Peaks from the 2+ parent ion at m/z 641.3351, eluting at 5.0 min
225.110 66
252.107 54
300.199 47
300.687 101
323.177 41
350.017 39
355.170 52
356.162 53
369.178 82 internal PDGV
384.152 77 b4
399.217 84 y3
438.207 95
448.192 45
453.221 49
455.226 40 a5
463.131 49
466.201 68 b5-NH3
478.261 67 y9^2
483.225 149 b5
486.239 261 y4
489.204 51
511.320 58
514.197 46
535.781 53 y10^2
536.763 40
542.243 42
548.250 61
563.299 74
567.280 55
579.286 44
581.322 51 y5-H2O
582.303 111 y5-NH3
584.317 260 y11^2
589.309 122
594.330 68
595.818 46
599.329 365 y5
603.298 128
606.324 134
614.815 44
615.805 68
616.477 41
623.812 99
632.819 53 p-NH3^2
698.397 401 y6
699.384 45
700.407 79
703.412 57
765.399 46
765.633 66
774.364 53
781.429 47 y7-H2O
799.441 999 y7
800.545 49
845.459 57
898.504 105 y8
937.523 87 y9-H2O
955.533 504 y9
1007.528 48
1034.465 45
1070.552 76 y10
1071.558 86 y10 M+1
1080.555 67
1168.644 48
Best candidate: NPDGVTVISHSR
How sure: 99%
Also possible: none found
Formula: C53H88N18O19; Calculated mass: 1280.6473 Da; Explained intensity: 61%; Cleavages seen: 9 of 11; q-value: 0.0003; Residues whose order the peaks leave open: H10-R12

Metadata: Cleaved with trypsin.